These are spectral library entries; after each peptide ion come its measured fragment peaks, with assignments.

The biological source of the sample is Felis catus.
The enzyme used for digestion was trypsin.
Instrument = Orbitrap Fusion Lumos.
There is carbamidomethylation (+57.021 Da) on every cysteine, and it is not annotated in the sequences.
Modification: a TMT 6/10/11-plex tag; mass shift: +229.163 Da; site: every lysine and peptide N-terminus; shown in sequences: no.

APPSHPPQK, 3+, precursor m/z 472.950
Ion at 104.052, int. 9
Ion at 110.071, int. 63 (imm H)
Ion at 124.039, int. 8
Ion at 136.075, int. 8
Ion at 141.065, int. 7
Ion at 155.092, int. 8
Ion at 188.037, int. 7
Ion at 205.063, int. 10
Ion at 230.169, int. 36 (intact tag)
Ion at 244.156, int. 9 (y(2)-NH3++)
Ion at 247.107, int. 5
Ion at 248.180, int. 6
Ion at 249.097, int. 7
Ion at 265.118, int. 5
Ion at 266.124, int. 19
Ion at 282.933, int. 8
Ion at 285.155, int. 7
Ion at 301.197, int. 28 (y(3)++)
Ion at 314.185, int. 4
Ion at 322.699, int. 8
Ion at 323.145, int. 6
Ion at 346.207, int. 7
Ion at 349.723, int. 58 (y(4)++)
Ion at 360.205, int. 7 (b(5)++)
Ion at 375.271, int. 4
Ion at 376.275, int. 100 (y(1))
Ion at 378.916, int. 8
Ion at 391.208, int. 13
Ion at 394.219, int. 7
Ion at 398.259, int. 6 (b(2))
Ion at 419.203, int. 8 (int(PPSH))
Ion at 422.213, int. 23
Ion at 437.735, int. 5
Ion at 440.746, int. 4
Ion at 447.312, int. 7
Ion at 451.579, int. 5
Ion at 487.306, int. 17 (y(2)-NH3)
Ion at 504.333, int. 30 (y(2))
Ion at 505.318, int. 10
Ion at 525.254, int. 6
Ion at 544.326, int. 13
Ion at 553.254, int. 51
Ion at 554.349, int. 5 (a(4))
Ion at 558.820, int. 6 (y(8)++)
Ion at 561.354, int. 79
Ion at 564.333, int. 8 (b(4)-H2O)
Ion at 571.339, int. 5
Ion at 582.343, int. 25 (b(4))
Ion at 601.385, int. 38 (y(3))
Ion at 606.365, int. 12
Ion at 624.326, int. 6
Ion at 629.891, int. 4
Ion at 644.391, int. 4
Ion at 652.322, int. 9
Ion at 662.303, int. 5
Ion at 673.404, int. 6
Ion at 691.407, int. 15 (a(5))
Ion at 698.438, int. 17 (y(4))
Ion at 701.409, int. 17
Ion at 709.343, int. 49
Ion at 719.403, int. 20 (b(5))
Ion at 720.315, int. 6
Ion at 737.404, int. 9
Ion at 765.409, int. 6
Probability correct: 0.99

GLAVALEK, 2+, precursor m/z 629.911
Ion at 110.071, int. 5
Ion at 120.080, int. 10
Ion at 133.043, int. 3
Ion at 136.075, int. 20
Ion at 175.118, int. 5
Ion at 175.156, int. 4
Ion at 178.239, int. 9
Ion at 188.159, int. 6
Ion at 230.170, int. 64 (intact tag)
Ion at 240.097, int. 5
Ion at 248.180, int. 8
Ion at 287.191, int. 26 (b(1))
Ion at 330.269, int. 6
Ion at 331.218, int. 6
Ion at 369.138, int. 4
Ion at 372.280, int. 18 (a(2))
Ion at 376.275, int. 44 (y(1))
Ion at 386.259, int. 5
Ion at 400.275, int. 35 (b(2))
Ion at 439.204, int. 3
Ion at 443.318, int. 10 (a(3))
Ion at 464.322, int. 25
Ion at 471.312, int. 57 (b(3))
Ion at 473.328, int. 10
Ion at 480.281, int. 7
Ion at 480.316, int. 4
Ion at 505.318, int. 25 (y(2))
Ion at 513.856, int. 6
Ion at 536.823, int. 6
Ion at 542.386, int. 9 (a(4))
Ion at 570.380, int. 55 (b(4))
Ion at 578.381, int. 4
Ion at 581.348, int. 7
Ion at 587.346, int. 7
Ion at 601.344, int. 14
Ion at 609.857, int. 7
Ion at 618.401, int. 28 (y(3))
Ion at 620.905, int. 9 (parent-H2O++)
Ion at 641.418, int. 40 (b(5))
Ion at 642.413, int. 11
Ion at 645.375, int. 3
Ion at 651.380, int. 6
Ion at 653.385, int. 4
Ion at 659.367, int. 4
Ion at 665.374, int. 33
Ion at 689.438, int. 45 (y(4))
Ion at 706.930, int. 3
Ion at 721.915, int. 9
Ion at 726.504, int. 4 (a(6))
Ion at 754.501, int. 21 (b(6))
Ion at 784.410, int. 3
Ion at 788.507, int. 27 (y(5))
Ion at 810.393, int. 3
Ion at 859.542, int. 33 (y(6))
Ion at 883.543, int. 28 (b(7))
Ion at 901.556, int. 8
Ion at 911.411, int. 5
Ion at 972.628, int. 9 (y(7))
Ion at 981.373, int. 4
Ion at 1029.647, int. 16
Ion at 1072.748, int. 4
Ion at 1100.686, int. 31
Ion at 1101.683, int. 100
Ion at 1104.692, int. 46
Probability correct: 0.99

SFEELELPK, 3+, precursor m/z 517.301
Ion at 102.054, int. 14 (imm E)
Ion at 110.071, int. 10
Ion at 115.086, int. 6
Ion at 120.080, int. 19 (imm F)
Ion at 133.042, int. 4
Ion at 136.075, int. 9
Ion at 159.091, int. 6
Ion at 171.076, int. 5
Ion at 173.128, int. 4
Ion at 175.118, int. 8
Ion at 226.117, int. 11
Ion at 230.169, int. 35 (intact tag)
Ion at 237.167, int. 29 (y(2)++)
Ion at 243.133, int. 4 (int(EL))
Ion at 248.180, int. 5
Ion at 273.121, int. 4
Ion at 317.201, int. 4 (b(1))
Ion at 331.217, int. 10
Ion at 359.212, int. 6
Ion at 376.274, int. 41 (y(1))
Ion at 377.237, int. 8
Ion at 388.237, int. 4
Ion at 404.175, int. 5
Ion at 416.233, int. 4
Ion at 418.249, int. 21
Ion at 430.285, int. 4
Ion at 433.296, int. 4
Ion at 446.244, int. 19
Ion at 464.269, int. 6 (b(2))
Ion at 472.323, int. 4
Ion at 473.292, int. 5
Ion at 473.327, int. 100 (y(2))
Ion at 475.343, int. 5
Ion at 487.304, int. 5
Ion at 489.286, int. 6
Ion at 489.319, int. 13
Ion at 491.301, int. 9
Ion at 511.342, int. 10
Ion at 539.337, int. 38
Ion at 561.313, int. 6
Ion at 578.279, int. 4
Ion at 586.410, int. 6 (y(3))
Ion at 588.317, int. 10
Ion at 593.311, int. 15 (b(3))
Ion at 607.383, int. 4
Ion at 677.342, int. 4
Ion at 684.421, int. 4
Ion at 694.360, int. 6 (a(4))
Ion at 701.399, int. 4
Ion at 702.402, int. 5
Ion at 715.454, int. 4 (y(4))
Ion at 722.353, int. 56 (b(4))
Ion at 764.448, int. 10
Ion at 772.435, int. 4
Ion at 773.439, int. 7
Ion at 777.411, int. 4
Ion at 806.421, int. 4
Ion at 807.343, int. 7
Ion at 807.444, int. 6 (a(5))
Ion at 835.437, int. 35 (b(5))
Ion at 920.468, int. 7
Ion at 934.410, int. 5
Ion at 936.490, int. 9 (a(6))
Ion at 964.478, int. 56 (b(6))
Probability correct: 0.99

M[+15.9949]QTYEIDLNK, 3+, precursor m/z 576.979
Ion at 102.054, int. 11 (imm E)
Ion at 110.071, int. 9
Ion at 120.080, int. 11
Ion at 136.075, int. 41 (imm Y)
Ion at 178.238, int. 11
Ion at 187.107, int. 6
Ion at 197.127, int. 7
Ion at 201.122, int. 18 (int(ID-CO))
Ion at 215.102, int. 7
Ion at 229.117, int. 13 (int(ID))
Ion at 230.169, int. 50 (intact tag)
Ion at 237.167, int. 9
Ion at 248.179, int. 7
Ion at 265.117, int. 5 (int(TY))
Ion at 280.655, int. 8
Ion at 281.148, int. 7
Ion at 289.661, int. 6
Ion at 293.112, int. 7 (int(YE))
Ion at 294.653, int. 30
Ion at 303.659, int. 14
Ion at 362.187, int. 14
Ion at 376.184, int. 7
Ion at 376.274, int. 74 (y(1))
Ion at 377.204, int. 8 (b(1))
Ion at 433.295, int. 11
Ion at 457.227, int. 5
Ion at 472.322, int. 8
Ion at 473.253, int. 10
Ion at 473.290, int. 15 (y(2)-NH3)
Ion at 473.327, int. 84
Ion at 489.314, int. 9
Ion at 490.317, int. 100 (y(2))
Ion at 501.285, int. 7
Ion at 505.263, int. 14 (b(2))
Ion at 542.311, int. 12 (b(3)-CH4SO)
Ion at 588.299, int. 14 (b(3)-H2O)
Ion at 603.400, int. 50 (y(3))
Ion at 606.309, int. 61 (b(3))
Ion at 620.319, int. 7
Ion at 677.379, int. 6
Ion at 699.348, int. 36
Ion at 700.452, int. 9
Ion at 701.401, int. 7 (y(4)-NH3)
Ion at 705.374, int. 14 (b(4)-CH4SO)
Ion at 717.423, int. 5
Ion at 718.426, int. 58 (y(4))
Ion at 741.379, int. 5 (a(4))
Ion at 751.360, int. 7 (b(4)-H2O)
Ion at 769.371, int. 38 (b(4))
Ion at 798.418, int. 9
Ion at 806.423, int. 10
Ion at 828.534, int. 7
Ion at 831.510, int. 16 (y(5))
Ion at 834.415, int. 46 (b(5)-CH4SO)
Ion at 870.419, int. 8 (a(5))
Ion at 897.410, int. 5
Ion at 898.414, int. 90 (b(5))
Ion at 912.435, int. 5
Ion at 913.443, int. 57
Ion at 960.553, int. 5 (y(6))
Ion at 1011.495, int. 6 (b(6))
Ion at 1012.513, int. 7
Ion at 1062.525, int. 26 (b(7)-CH4SO)
Ion at 1126.534, int. 36 (b(7))
Probability correct: 0.99

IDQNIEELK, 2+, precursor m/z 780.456
Ion at 101.966, int. 4
Ion at 101.996, int. 3
Ion at 110.071, int. 6
Ion at 110.974, int. 4
Ion at 123.017, int. 4
Ion at 136.075, int. 5
Ion at 138.081, int. 4
Ion at 138.978, int. 4
Ion at 147.094, int. 5
Ion at 175.118, int. 8
Ion at 178.239, int. 13
Ion at 183.942, int. 6
Ion at 188.159, int. 10
Ion at 218.421, int. 5
Ion at 230.170, int. 100 (intact tag)
Ion at 244.093, int. 6 (int(DQ))
Ion at 250.288, int. 6
Ion at 265.377, int. 5
Ion at 312.538, int. 7
Ion at 315.259, int. 20 (a(1))
Ion at 343.254, int. 30 (b(1))
Ion at 376.275, int. 43 (y(1))
Ion at 390.199, int. 14
Ion at 458.280, int. 63 (b(2))
Ion at 489.359, int. 25 (y(2))
Ion at 554.013, int. 6
Ion at 586.339, int. 20 (b(3))
Ion at 618.403, int. 22 (y(3))
Ion at 633.284, int. 10
Ion at 672.385, int. 10 (a(4))
Ion at 700.382, int. 37 (b(4))
Ion at 747.444, int. 28 (y(4))
Ion at 771.448, int. 17 (parent-H2O++)
Ion at 771.941, int. 19 (parent-NH3++)
Ion at 785.473, int. 13 (a(5))
Ion at 813.466, int. 17 (b(5))
Ion at 860.528, int. 8 (y(5))
Ion at 942.511, int. 27 (b(6))
Ion at 974.572, int. 22 (y(6))
Ion at 979.939, int. 7
Ion at 1071.551, int. 34 (b(7))
Ion at 1085.605, int. 8 (y(7)-NH3)
Ion at 1093.612, int. 7
Ion at 1102.626, int. 25 (y(7))
Ion at 1184.633, int. 26 (b(8))
Ion at 1217.656, int. 31 (y(8))
Ion at 1330.734, int. 9
Ion at 1401.777, int. 50
Ion at 1402.779, int. 52
Ion at 1405.786, int. 25
Probability correct: 0.99

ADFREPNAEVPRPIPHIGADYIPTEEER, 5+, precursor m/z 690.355
Ion at 110.071, int. 6 (imm H)
Ion at 136.075, int. 15 (imm Y)
Ion at 138.054, int. 3
Ion at 168.065, int. 3
Ion at 171.112, int. 5 (int(IG))
Ion at 175.118, int. 8 (y(1))
Ion at 204.086, int. 12
Ion at 230.169, int. 5 (intact tag)
Ion at 247.110, int. 3
Ion at 301.207, int. 3 (b(1))
Ion at 304.160, int. 8 (y(2))
Ion at 357.175, int. 5 (int(IGAD))
Ion at 376.275, int. 8
Ion at 380.677, int. 16 (y(6)++)
Ion at 416.233, int. 33 (b(2))
Ion at 424.725, int. 4 (b(5)++)
Ion at 433.204, int. 3 (y(3))
Ion at 507.780, int. 4
Ion at 536.305, int. 4
Ion at 537.952, int. 4 (b(12)+++)
Ion at 562.247, int. 7 (y(4))
Ion at 575.316, int. 3
Ion at 598.664, int. 4
Ion at 603.820, int. 35
Ion at 604.071, int. 28
Ion at 607.997, int. 23 (b(14)+++)
Ion at 630.314, int. 13 (b(9)++)
Ion at 637.588, int. 3
Ion at 637.838, int. 10
Ion at 640.349, int. 7 (b(15)+++)
Ion at 644.585, int. 5
Ion at 658.373, int. 9
Ion at 658.424, int. 7
Ion at 663.292, int. 16 (y(5))
Ion at 666.348, int. 22
Ion at 676.702, int. 15
Ion at 686.034, int. 45 (b(16)+++)
Ion at 703.882, int. 6
Ion at 723.730, int. 8 (b(17)+++)
Ion at 731.383, int. 4
Ion at 742.335, int. 5 (y(6)-H2O)
Ion at 742.735, int. 5 (b(18)+++)
Ion at 743.320, int. 4 (y(6)-NH3)
Ion at 746.365, int. 3
Ion at 757.081, int. 4
Ion at 760.345, int. 100 (y(6))
Ion at 766.415, int. 7 (b(19)+++)
Ion at 799.083, int. 6
Ion at 804.758, int. 80 (b(20)+++)
Ion at 806.935, int. 5
Ion at 820.935, int. 7
Ion at 844.445, int. 3
Ion at 849.778, int. 14
Ion at 859.111, int. 16 (b(21)+++)
Ion at 871.494, int. 5
Ion at 873.426, int. 6 (y(7))
Ion at 896.809, int. 3 (b(22)+++)
Ion at 897.488, int. 3
Ion at 902.977, int. 5 (b(14)-NH3++)
Ion at 999.016, int. 8
Ion at 1028.549, int. 6 (b(16)++)
Ion at 1036.492, int. 4 (y(8))
Ion at 1206.627, int. 3 (b(20)++)
Ion at 1279.575, int. 5 (y(11))
Probability correct: 0.99